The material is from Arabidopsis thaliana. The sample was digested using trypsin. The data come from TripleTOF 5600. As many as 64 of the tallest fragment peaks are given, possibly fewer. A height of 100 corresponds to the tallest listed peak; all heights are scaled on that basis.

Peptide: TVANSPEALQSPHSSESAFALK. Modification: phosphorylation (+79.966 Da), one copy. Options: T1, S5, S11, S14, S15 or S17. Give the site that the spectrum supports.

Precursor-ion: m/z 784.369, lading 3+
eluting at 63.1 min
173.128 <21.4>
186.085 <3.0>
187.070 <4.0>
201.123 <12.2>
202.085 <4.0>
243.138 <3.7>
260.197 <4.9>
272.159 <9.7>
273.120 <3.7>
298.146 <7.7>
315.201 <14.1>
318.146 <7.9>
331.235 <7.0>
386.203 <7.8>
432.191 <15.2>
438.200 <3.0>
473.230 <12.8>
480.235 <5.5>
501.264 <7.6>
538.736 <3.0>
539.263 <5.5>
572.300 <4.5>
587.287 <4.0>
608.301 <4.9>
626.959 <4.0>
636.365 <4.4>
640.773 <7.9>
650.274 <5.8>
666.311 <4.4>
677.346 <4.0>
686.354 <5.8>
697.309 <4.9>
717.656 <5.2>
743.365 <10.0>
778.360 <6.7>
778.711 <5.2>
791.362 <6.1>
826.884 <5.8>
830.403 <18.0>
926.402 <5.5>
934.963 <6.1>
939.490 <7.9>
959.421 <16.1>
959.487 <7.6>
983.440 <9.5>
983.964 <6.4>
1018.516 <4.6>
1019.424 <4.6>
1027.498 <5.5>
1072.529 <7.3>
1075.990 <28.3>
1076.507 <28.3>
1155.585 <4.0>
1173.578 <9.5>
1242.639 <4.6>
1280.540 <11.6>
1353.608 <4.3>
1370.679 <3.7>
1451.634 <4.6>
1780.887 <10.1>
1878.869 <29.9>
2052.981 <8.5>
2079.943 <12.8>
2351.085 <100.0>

Localization to S11 is in line with y11++ at 587.287, y9 at 939.490 and y11 at 1173.578; localization to S14 is not. With the modification on S11 there is a fit to y11++ at 587.287, y9 at 939.490 and y11 at 1173.578; with it on S15 there is not. ion(s): b5 at 473.230, y14++ at 791.362 and y17 at 1878.869 | fits: S11 | does not fit: S5. S11 carries the modification: TVANSPEALQS[+79.9663]PHSSESAFALK.

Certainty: 0.98
Ions assigned: a2 173.128, b2 201.123, y2 260.197, b3 272.159, int ANS 273.120, y3 331.235, b4 386.203, b5 473.230, y11++ 587.287, y6 636.365, y20+++ 717.656, parent-H2O+++ 778.360, y14++ 791.362, y15++ 826.884, y9 939.490, y18++ 983.440, y20++ 1075.990, y11-H2O 1155.585, y11 1173.578, y13-H3PO4 1370.679, y13-NH3 1451.634, y17-H3PO4 1780.887, y17 1878.869, y20-H3PO4 2052.981, y19 2079.943, parent 2351.085